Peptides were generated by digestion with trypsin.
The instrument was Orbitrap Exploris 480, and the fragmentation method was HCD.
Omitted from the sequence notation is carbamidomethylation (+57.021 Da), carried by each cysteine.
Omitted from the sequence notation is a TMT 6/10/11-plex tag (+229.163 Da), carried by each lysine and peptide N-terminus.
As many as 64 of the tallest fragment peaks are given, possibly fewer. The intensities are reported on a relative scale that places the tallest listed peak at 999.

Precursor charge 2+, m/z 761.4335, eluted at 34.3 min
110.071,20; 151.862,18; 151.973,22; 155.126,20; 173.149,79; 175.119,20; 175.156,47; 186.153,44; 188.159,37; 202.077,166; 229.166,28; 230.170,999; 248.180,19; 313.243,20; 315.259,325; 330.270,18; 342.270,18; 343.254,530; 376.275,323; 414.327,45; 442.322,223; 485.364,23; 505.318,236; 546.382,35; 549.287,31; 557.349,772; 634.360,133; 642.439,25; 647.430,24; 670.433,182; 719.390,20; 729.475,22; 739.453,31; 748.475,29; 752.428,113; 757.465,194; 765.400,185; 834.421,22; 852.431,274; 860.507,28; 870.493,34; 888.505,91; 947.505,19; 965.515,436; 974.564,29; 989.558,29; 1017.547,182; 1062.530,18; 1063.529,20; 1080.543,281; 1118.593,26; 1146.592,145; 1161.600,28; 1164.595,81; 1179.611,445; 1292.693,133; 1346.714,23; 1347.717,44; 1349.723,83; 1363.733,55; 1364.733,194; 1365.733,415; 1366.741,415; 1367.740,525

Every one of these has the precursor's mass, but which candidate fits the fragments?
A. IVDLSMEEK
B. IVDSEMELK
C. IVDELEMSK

Candidate A, IVDLSMEEK. Totals of matched b and y ions: 16 for A, 8 for B and 8 for C.

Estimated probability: 99%
Labelled peaks: 230.170 (intact tag) | 557.349 (b(3)) | 343.254 (b(1)) | 1179.611 (y(8)) | 965.515 (y(6)) | 315.259 (a(1)) | 376.275 (y(1)) | 1080.543 (y(7)) | 852.431 (y(5)) | 505.318 (y(2)) | 442.322 (b(2)) | 757.465 (b(5)) | 765.400 (y(4)) | 670.433 (b(4)) | 1017.547 (b(7)) | 1146.592 (b(8)) | 634.360 (y(3)) | 752.428 (p-H2O(2+)) | 888.505 (b(6)) | 414.327 (a(2)) | 870.493 (b(6)-H2O) | 739.453 (b(5)-H2O) | 989.558 (a(7)) | 1161.600 (y(8)-H2O) | 860.507 (a(6)) | 1118.593 (a(8)) | 642.439 (a(4)) | 834.421 (y(5)-H2O) | 1063.529 (y(7)-H2O 13C) | 947.505 (y(6)-H2O) | 1062.530 (y(7)-H2O)